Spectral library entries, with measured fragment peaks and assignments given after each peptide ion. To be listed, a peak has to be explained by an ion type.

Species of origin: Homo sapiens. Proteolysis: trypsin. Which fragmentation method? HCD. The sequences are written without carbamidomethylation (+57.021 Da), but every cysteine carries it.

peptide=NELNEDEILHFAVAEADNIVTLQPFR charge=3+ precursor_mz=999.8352
• 120.0806 (41) "Imm-F"
• 173.1281 (71) "int(VT-28)"
• 175.1183 (20) "y1"
• 187.0705 (11) "int(AD)"
• 201.1227 (41) "int(VT)"
• 216.0973 (20) "a2"
• 226.0815 (21) "b2-18"
• 244.0921 (63) "b2"
• 357.1766 (21) "b3"
• 419.2389 (66) "y3"
• 547.2995 (44) "y4"
• 660.3790 (18) "y5"
• 761.4346 (63) "y6"
• 860.5027 (100) "y7"
• 955.5177 (11) "y17-18^2"
• 973.5778 (14) "y8"
• 1069.5106 (23) "b19^2"
• 1087.6099 (18) "y9"
• 1189.5297 (13) "b10-18"
• 1190.5372 (16) "b10-17"
• 1202.6469 (15) "y10"
• 1273.6730 (19) "y11"
• 1402.7128 (15) "y12"
• 1473.7574 (11) "y13"
• 1524.7185 (12) "b13"
Estimated probability: 99%

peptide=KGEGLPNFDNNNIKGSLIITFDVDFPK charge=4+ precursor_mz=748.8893
• 120.0808 (93) "Imm-F"
• 129.1022 (33) "y1-18"
• 147.1122 (11) "y1"
• 187.1436 (11) "int(IT-28)"
• 197.1279 (7) "int(IT-18)"
• 215.1389 (11) "int(IT)"
• 226.1541 (9) "y2-18"
• 244.1655 (59) "y2"
• 263.1021 (10) "int(FD)"
• 330.1300 (7) "int(DVD)"
• 364.1490 (22) "int(TFD)"
• 371.2294 (18) "int(GSLI)"
• 386.2408 (22) "int(IKGS)"
• 391.2332 (36) "y3"
• 477.1954 (10) "int(FDVD)"
• 485.2724 (66) "b5"
• 506.2604 (11) "y4"
• 605.3295 (24) "y5"
• 696.3647 (18) "b7"
• 720.3543 (71) "y6"
• 834.4089 (9) "b16-18^2"
• 867.4234 (62) "y7"
• 890.9547 (8) "b17-18^2"
• 891.4493 (9) "b17-17^2"
• 899.9619 (12) "b17^2"
• 947.4825 (19) "b18-18^2"
• 956.4919 (23) "b18^2"
• 956.9930 (36) "b18^2+i"
• 958.4534 (9) "b9"
• 968.4709 (100) "y8"
• 1081.5658 (39) "y9"
• 1413.6753 (31) "b13"
Estimated probability: 99%

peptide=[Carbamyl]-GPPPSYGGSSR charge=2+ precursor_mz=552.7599
• 185.0928 (1) "int(PS)"
• 195.1136 (4) "int(PP)"
• 198.0873 (20) "b2"
• 278.1134 (4) "int(YGG)"
• 295.1415 (3) "b3"
• 405.6908 (14) "y8^2"
• 454.2173 (79) "y9^2"
• 463.2277 (12) "y5"
• 502.7437 (62) "y10^2"
• 626.2897 (10) "y6"
• 713.3215 (11) "y7"
• 792.3701 (2) "y8-18"
• 810.3740 (92) "y8"
• 907.4259 (100) "y9"
Estimated probability: 99%

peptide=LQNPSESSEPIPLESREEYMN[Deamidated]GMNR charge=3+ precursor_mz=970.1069
• 184.1075 (2) "int(NP-28)"
• 212.1033 (3) "int(NP)"
• 214.1558 (2) "a2"
• 225.1237 (9) "b2-17"
• 242.1497 (40) "b2"
• 243.1087 (6) "int(QN)"
• 339.1674 (5) "b3-17"
• 356.1924 (25) "b3"
• 401.1640 (2) "int(PSES)"
• 477.2235 (21) "y4"
• 592.2508 (2) "y5"
• 669.3173 (4) "b6"
• 694.2858 (5) "y11^2"
• 851.7133 (24) "y22^3"
• 863.8790 (28) "y14^2"
• 886.3466 (3) "y7"
• 889.7250 (13) "y23^3"
• 960.4391 (2) "y16-17^2"
• 964.4329 (6) "precursor-17^3"
• 1024.4619 (3) "y17-18^2"
• 1033.4719 (11) "y17^2"
• 1076.9886 (18) "y18^2"
• 1111.9938 (2) "y19-17^2"
• 1120.5013 (41) "y19^2"
• 1176.0198 (2) "y20-18^2"
• 1185.0215 (17) "y20^2"
• 1228.5380 (18) "y21^2"
• 1268.0656 (5) "y22-18^2"
• 1277.0635 (100) "y22^2"
• 1325.5765 (6) "y23-17^2"
• 1334.0852 (51) "y23^2"
• 1389.5969 (3) "y24-17^2"
Estimated probability: 99%

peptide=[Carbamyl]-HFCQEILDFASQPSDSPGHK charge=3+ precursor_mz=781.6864
• 120.0808 (33) "Imm-F"
• 147.1129 (6) "y1"
• 153.0773 (5) "a1"
• 181.0722 (11) "b1"
• 216.0978 (9) "int(SQ)"
• 219.1132 (4) "int(FA)"
• 229.1184 (12) "int(LD)"
• 235.1076 (10) "int(DF-28)"
• 263.1028 (9) "int(DF)"
• 266.1613 (4) "y2-18"
• 284.1719 (8) "y2"
• 292.1408 (5) "int(PGH)"
• 328.1405 (6) "b2"
• 341.1931 (4) "y3"
• 342.2025 (5) "int(ILD)"
• 373.1396 (11) "b5^2"
• 387.1501 (4) "int(PSDS)"
• 412.6985 (19) "y8^2"
• 418.1393 (5) "int(CQE)"
• 420.2346 (4) "y4-18"
• 429.6810 (11) "b6^2"
• 438.2456 (39) "y4"
• 467.7227 (7) "y9-18^2"
• 468.2140 (7) "y9-17^2"
• 486.2233 (5) "b7^2"
• 488.1710 (6) "b3"
• 525.2780 (22) "y5"
• 531.2230 (4) "int(CQEI)"
• 565.2088 (5) "int(FCQE)"
• 599.2026 (7) "b4-17"
• 616.2296 (9) "b4"
• 640.3060 (9) "y6"
• 727.3367 (15) "y7"
• 728.2454 (22) "b5-17"
• 745.2724 (43) "b5"
• 806.3805 (13) "y8-18"
• 824.3899 (100) "y8"
• 841.3290 (13) "b6-17"
• 858.3567 (35) "b6"
• 934.4354 (4) "y9-18"
• 935.4216 (11) "y9-17"
• 954.4142 (5) "b7-17"
• 971.4423 (8) "b7"
• 1039.4792 (14) "y10"
• 1069.4410 (15) "b8-17"
• 1086.4680 (34) "b8"
• 1110.5176 (8) "y11"
• 1372.6097 (5) "y13"
Estimated probability: 99%